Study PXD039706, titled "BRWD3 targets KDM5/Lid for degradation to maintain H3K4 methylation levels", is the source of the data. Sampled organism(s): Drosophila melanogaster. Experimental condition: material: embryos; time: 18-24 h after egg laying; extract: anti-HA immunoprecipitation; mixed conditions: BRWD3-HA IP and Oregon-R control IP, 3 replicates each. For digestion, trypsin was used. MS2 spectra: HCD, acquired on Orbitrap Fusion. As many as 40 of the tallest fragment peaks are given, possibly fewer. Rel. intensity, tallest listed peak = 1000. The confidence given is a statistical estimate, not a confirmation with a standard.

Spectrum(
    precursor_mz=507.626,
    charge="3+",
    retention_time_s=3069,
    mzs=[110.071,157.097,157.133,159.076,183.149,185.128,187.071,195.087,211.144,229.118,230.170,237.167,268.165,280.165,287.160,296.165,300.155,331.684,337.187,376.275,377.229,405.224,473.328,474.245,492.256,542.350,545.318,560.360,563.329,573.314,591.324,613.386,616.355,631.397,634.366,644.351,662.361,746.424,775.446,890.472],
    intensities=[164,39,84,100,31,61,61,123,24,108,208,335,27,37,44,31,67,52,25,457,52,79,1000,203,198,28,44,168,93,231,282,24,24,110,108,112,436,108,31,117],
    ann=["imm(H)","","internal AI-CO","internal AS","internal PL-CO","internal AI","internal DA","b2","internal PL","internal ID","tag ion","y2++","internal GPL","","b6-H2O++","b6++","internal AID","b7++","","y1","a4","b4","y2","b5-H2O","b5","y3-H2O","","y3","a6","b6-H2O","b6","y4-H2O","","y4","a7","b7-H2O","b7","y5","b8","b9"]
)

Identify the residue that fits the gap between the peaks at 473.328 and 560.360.
A difference of 87.032 is observed; it matches serine (S), residue mass 87.032.

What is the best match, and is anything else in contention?
1. HGPLSVAIDASPK(tmt) [99%]

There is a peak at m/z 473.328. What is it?
The m/z 473.328 peak is y2, meaning the last 2 residues (PK), charge 1+.

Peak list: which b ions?
b2, b4, b5, b6, b7, b8 and b9.